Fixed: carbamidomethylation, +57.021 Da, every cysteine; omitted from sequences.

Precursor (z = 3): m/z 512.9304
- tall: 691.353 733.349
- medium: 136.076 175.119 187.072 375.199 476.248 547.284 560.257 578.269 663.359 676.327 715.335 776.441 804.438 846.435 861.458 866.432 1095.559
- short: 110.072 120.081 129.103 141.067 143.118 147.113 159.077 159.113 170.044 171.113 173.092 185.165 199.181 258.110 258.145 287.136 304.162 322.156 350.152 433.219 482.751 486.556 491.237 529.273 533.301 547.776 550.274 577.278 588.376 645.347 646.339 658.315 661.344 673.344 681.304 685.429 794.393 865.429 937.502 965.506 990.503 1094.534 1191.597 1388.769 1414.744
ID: RNYGSLIGEATAER
Probability correct: 99%
PTMs: none; Theoretical neutral mass: 1535.7692 Da; Intensity explained: 80%; Bond coverage: 10 of 13; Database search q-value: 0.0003; Residues the ladder does not order: R1-G4
Interpreted peaks: 175.119 [y1] | 304.162 [y2] | 375.199 [y3] | 476.248 [y4] | 547.284 [y5] | 676.327 [y6] | 733.349 [y7] | 846.435 [y8] | 491.237 [b4] | 578.269 [b5] | 691.353 [b6] | 804.438 [b7] | 861.458 [b8] | 990.503 [b9] | 287.136 [y2-NH3] | 529.273 [y5-H2O] | 658.315 [y6-H2O] | 715.335 [y7-H2O] | 560.257 [b5-H2O] | 673.344 [b6-H2O] | 550.274 [a5] | 663.359 [a6] | 776.441 [a7] | 143.118 [internal IG-CO] | 159.077 [internal GE-CO] | 171.113 [internal IG] | 173.092 [internal AT] | 187.072 [internal GE] | 258.110 [internal GEA] | 258.145 [internal GSL] | 136.076 [Imm-Y]

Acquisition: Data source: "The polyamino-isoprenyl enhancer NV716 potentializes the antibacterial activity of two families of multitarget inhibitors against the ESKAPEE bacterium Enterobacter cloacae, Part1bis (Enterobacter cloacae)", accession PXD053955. This sample is of Enterobacter cloacae origin. Conditions of this sample: strain: ATCC 23355; material: cell lysate; extract: streptavidin enrichment of click-labelled proteins. Proteolytic enzyme: trypsin. For these measurements the instrument was Q Exactive Plus. The software merged each recognised isotope cluster into one peak at charge 1.